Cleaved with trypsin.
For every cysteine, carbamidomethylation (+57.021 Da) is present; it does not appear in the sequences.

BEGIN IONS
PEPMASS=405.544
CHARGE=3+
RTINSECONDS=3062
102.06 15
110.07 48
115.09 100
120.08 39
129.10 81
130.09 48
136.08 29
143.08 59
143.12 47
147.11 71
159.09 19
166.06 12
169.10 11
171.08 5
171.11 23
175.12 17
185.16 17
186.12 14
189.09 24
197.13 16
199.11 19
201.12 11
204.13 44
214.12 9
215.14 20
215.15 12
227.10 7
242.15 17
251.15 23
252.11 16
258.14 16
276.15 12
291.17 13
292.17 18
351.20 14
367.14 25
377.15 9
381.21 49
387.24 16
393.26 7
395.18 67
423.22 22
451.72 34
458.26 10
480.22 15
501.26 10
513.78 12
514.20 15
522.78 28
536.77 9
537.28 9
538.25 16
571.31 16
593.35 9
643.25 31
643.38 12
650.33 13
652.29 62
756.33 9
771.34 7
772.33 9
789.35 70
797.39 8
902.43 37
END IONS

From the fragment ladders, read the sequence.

A neutral mass of 1213.610 Da follows from the precursor at m/z 405.544 with charge 3+.

y series (read from the C-terminus; start 19.018, water plus a proton):
y1 147.11: +128.09 = K
y2 276.15: +129.04 = E
y3 423.22: +147.07 = F
y4 538.25: +115.03 = D
y5 652.29: +114.04 = N
y6 789.35: +137.06 = H
y7 902.43: +113.08 = L/I
What remains between the final y ion and the whole peptide (MH+)? 312.19 = possibly R + R

We read the b series from the N-terminus, starting from a proton (1.007):
b2 143.08: +142.07 = possibly A + A
b3 214.12: +71.04 = A

Between the cleavages of b 214.12 and y 902.43, by the precursor mass: 99.07 = V

What the steps support is [gap 142.07]AVLHNDFEK; they leave the rest open. Each L may be isoleucine.

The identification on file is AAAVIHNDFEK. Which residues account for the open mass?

AA accounts for the 142.07 gap (calc. 142.074).
Its calculated mass is 1213.609 Da, and the precursor gives 1213.610.

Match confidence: 0.99
Matched peaks: {"a2": 115.09, "y1-H2O": 129.10, "y1": 147.11, "y6": 789.35, "y6^2+": 395.18, "y5": 652.29, "b2": 143.08, "imm(H)": 110.07, "y1-NH3": 130.09, "int(AV-CO)": 143.12, "imm(F)": 120.08, "y7": 902.43, "y7^2+": 451.72, "int(HND)": 367.14, "int(AV)": 171.11, "int(IH)": 251.15, "y3": 423.22, "int(AAV)": 242.15, "int(HN)": 252.11, "y4": 538.25, "y2-H2O": 258.14, "int(HNDF)": 514.20, "int(IHND)": 480.22, "imm(E)": 102.06, "a3": 186.12, "y2": 276.15, "y8^2+": 501.26, "y9^2+ isotope": 537.28, "y6-NH3": 772.33, "b3": 214.12, "y9^2+": 536.77, "int(NDF)": 377.15, "y6-H2O": 771.34}